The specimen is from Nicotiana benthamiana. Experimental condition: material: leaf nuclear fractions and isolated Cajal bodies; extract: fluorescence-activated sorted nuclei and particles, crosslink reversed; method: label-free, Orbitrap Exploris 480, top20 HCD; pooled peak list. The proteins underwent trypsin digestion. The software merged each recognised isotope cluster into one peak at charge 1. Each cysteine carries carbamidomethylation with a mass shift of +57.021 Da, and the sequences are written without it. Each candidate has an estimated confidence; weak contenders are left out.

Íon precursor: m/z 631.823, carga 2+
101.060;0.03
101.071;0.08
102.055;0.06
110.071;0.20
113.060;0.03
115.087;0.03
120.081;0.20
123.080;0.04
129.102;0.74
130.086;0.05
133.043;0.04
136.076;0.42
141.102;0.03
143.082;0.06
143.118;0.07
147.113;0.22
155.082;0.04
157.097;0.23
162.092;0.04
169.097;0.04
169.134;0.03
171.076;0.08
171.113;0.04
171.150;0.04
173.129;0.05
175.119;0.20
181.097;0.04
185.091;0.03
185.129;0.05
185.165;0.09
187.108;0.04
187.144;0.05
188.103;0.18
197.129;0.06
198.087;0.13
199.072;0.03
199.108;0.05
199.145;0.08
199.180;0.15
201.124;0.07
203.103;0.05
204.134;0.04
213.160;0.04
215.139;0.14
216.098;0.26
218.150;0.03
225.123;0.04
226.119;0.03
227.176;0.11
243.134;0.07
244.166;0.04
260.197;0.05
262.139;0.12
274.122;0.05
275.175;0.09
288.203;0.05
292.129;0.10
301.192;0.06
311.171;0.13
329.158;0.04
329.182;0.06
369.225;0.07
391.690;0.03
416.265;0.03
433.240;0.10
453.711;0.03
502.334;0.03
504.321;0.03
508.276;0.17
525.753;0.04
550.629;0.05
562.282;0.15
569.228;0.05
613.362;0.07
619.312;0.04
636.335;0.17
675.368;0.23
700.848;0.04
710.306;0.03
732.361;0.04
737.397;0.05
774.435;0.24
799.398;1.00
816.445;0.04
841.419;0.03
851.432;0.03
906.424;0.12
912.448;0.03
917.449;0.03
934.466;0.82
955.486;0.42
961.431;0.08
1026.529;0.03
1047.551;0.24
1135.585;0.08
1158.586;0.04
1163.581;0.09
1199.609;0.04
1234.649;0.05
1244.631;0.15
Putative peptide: NTICVLETGAGK, confident
Modified residues: only the fixed ones | Formula: C52H91N15O19S | Calculated mass: 1261.6336 Da | Cleavages seen: 9 of 11 | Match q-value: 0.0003 | Precursor neutral mass: 1261.631 Da | Order taken from the database: N1-T2, T8-G9
Annotated peaks: 102.055: imm. E; 129.102: y1-H2O; 130.086: y1-NH3; 133.043: imm. C(cam); 147.113: y1; 187.108: y2-NH3; 188.103: a2; 198.087: b2-H2O; 199.072: b2-NH3; 204.134: y2; 216.098: b2; 275.175: y3; 311.171: b3-H2O; 329.182: b3; 433.240: y5; 562.282: y6; 675.368: y7; 774.435: y8; 934.466: y9; 1047.551: y10